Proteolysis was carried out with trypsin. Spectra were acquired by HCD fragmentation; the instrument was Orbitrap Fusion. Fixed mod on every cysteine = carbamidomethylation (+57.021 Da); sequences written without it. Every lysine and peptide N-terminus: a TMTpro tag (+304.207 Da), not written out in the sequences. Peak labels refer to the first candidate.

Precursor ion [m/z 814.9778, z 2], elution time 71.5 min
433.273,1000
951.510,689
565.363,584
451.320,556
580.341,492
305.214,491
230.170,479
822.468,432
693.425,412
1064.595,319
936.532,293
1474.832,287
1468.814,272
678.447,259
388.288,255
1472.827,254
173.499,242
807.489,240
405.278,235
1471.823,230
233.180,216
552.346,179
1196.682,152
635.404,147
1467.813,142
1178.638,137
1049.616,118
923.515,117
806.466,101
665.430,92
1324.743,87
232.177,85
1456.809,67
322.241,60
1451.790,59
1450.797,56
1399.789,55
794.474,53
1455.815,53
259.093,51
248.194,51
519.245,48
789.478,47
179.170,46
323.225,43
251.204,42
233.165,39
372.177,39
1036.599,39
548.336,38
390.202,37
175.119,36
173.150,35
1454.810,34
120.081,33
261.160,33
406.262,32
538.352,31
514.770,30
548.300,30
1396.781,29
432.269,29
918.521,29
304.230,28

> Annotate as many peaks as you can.
* 451.320 = y1
* 565.363 = y2
* 678.447 = y3
* 807.489 = y4
* 936.532 = y5
* 1049.616 = y6
* 1196.682 = y7
* 433.273 = b1
* 580.341 = b2
* 693.425 = b3
* 822.468 = b4
* 951.510 = b5
* 1064.595 = b6
* 1178.638 = b7
* 548.336 = y2-NH3
* 789.478 = y4-H2O
* 918.521 = y5-H2O
* 405.278 = a1
* 552.346 = a2
* 665.430 = a3
* 794.474 = a4
* 923.515 = a5
* 1036.599 = a6
* 806.466 = p-NH3 2+
* 233.165 = internal FL-CO
* 259.093 = internal EE
* 261.160 = internal FL
* 372.177 = internal LEE
* 390.202 = internal FLE
* 519.245 = internal FLEE
* 120.081 = immonium F
* 305.214 = intact tag

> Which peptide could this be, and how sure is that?
QFLEEINK
Confidence in the match: 99%

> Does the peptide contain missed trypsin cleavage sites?
Missed sites: 0.